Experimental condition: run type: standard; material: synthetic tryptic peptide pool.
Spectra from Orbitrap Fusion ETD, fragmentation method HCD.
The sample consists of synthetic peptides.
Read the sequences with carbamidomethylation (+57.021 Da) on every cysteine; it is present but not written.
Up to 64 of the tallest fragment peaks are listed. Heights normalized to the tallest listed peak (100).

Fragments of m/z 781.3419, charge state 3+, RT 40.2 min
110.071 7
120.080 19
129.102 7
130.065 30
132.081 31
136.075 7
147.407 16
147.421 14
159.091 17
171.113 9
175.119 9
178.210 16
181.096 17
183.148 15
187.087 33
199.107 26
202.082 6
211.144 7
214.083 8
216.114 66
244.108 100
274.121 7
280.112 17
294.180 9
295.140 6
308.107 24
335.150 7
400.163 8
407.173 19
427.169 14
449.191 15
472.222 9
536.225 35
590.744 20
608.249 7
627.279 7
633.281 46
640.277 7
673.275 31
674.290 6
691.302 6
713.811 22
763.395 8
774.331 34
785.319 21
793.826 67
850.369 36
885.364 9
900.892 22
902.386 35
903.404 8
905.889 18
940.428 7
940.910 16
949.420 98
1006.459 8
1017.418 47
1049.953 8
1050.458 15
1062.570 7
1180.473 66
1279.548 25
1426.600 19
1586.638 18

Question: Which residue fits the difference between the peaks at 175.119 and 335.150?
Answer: The separation is 160.031, consistent with cysteine (C) with carbamidomethylation at residue mass 160.031.

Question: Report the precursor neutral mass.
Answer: Result 2341.004 Da; calc: (m/z − 1.00728) × 3.

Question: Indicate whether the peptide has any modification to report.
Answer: No.

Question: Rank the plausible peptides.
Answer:
- GWSNPTICFVYDQTHSNCR: confident

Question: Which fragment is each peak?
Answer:
ion	m/z
H immonium	110.071
F immonium	120.080
Y immonium	136.075
W immonium	159.091
internal PT-CO	171.113
y1	175.119
internal PT-H2O	181.096
internal PT	199.107
internal SN	202.082
a2	216.114
b2	244.108
internal WS	274.121
internal CF-CO	280.112
internal CF	308.107
y2	335.150
internal CFV	407.173
b4-H2O	427.169
y3	449.191
internal PTIC	472.222
y4	536.225
y9++	590.744
y10++	640.277
y5	673.275
y5 iso1	674.290
y11++	713.811
y6	774.331
y12-NH3++	785.319
y12++	793.826
y13++	850.369
y7-NH3	885.364
y14++	900.892
y7	902.386
y7 iso1	903.404
y15-NH3++	940.910
y15++	949.420
y8	1017.418
y17++	1049.953
y17++ iso1	1050.458
y9	1180.473
y10	1279.548
y11	1426.600
y12	1586.638

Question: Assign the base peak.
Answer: m/z 244.108 corresponds to b2, i.e. the first 2 residues (GW), charge 1+.